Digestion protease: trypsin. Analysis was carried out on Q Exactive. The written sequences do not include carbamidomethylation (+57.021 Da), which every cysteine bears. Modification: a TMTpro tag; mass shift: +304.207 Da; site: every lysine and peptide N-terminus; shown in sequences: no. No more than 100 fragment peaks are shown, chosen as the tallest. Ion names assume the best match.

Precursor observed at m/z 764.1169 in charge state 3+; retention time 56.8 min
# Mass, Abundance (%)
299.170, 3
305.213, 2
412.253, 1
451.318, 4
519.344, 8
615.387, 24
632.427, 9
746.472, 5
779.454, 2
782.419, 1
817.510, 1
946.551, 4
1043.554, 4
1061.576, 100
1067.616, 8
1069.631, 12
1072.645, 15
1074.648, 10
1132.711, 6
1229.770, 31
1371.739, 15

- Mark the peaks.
  299.170 internal INA, 305.213 cleaved tag, 412.253 internal LINA, 451.318 y1, 519.344 b2, 615.387 y8(2+), 632.427 b3, 746.472 b4, 817.510 b5, 946.551 b6, 1061.576 b7, 1132.711 y7, 1229.770 y8

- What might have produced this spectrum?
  {"TLINAEDPPMVVVRK": "very high"}

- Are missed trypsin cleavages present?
  After R14; 1 in total.

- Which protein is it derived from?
  Ras GTPase-activating-like protein IQGAP1 (IQGAP1, P46940), residues 857 to 871.

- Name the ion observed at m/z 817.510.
  The peak at m/z 817.510 is assigned to b5, which represents the first 5 residues (TLINA), charge 1+.